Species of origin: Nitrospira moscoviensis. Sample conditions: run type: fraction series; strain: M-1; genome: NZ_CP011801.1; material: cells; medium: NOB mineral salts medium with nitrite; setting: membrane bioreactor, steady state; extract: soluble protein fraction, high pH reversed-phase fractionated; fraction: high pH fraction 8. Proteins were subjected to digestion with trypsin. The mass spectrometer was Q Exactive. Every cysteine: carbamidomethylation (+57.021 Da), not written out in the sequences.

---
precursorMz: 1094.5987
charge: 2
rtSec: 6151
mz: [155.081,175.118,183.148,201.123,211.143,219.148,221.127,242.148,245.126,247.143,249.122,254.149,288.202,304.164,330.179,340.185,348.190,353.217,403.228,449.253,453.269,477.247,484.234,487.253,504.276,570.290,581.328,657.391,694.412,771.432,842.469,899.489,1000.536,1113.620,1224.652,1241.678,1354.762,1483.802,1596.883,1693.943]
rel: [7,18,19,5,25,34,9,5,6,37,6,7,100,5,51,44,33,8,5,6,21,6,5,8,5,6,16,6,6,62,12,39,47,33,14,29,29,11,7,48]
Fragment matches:
PG internal	155.081
y1	175.118
PL-28 internal	183.148
VT internal	201.123
PL internal	211.143
a2	219.148
TF-28 internal	221.127
LQ internal	242.148
FP internal	245.126
b2	247.143
TF internal	249.122
y2	288.202
b3-18	330.179
PLE internal	340.185
b3	348.190
y3	403.228
PLEL internal	453.269
b4-18	477.247
PGLTD internal	484.234
y4-17	487.253
y4	504.276
PLELQ internal	581.328
PLELQL internal	694.412
y7	771.432
y8	842.469
y9	899.489
y10	1000.536
y11	1113.620
y12-17	1224.652
y12	1241.678
y13	1354.762
y14	1483.802
y15	1596.883
y16	1693.943
Possible peptides:
1. FVTFPLELQLTGAPGLTDIR (confidence 0.99)
PTMs: none
Chemical formula: C102H162N24O29
Precursor mass error: -5.1 ppm
Bond coverage: 16 of 19
Source protein: Cation efflux system protein CzcA (czcA, A0A0K2GDU9)
Protein positions: 63-82
Observed mass: 2187.183 Da
Order not shown by the fragments: F1-V2, P14-L16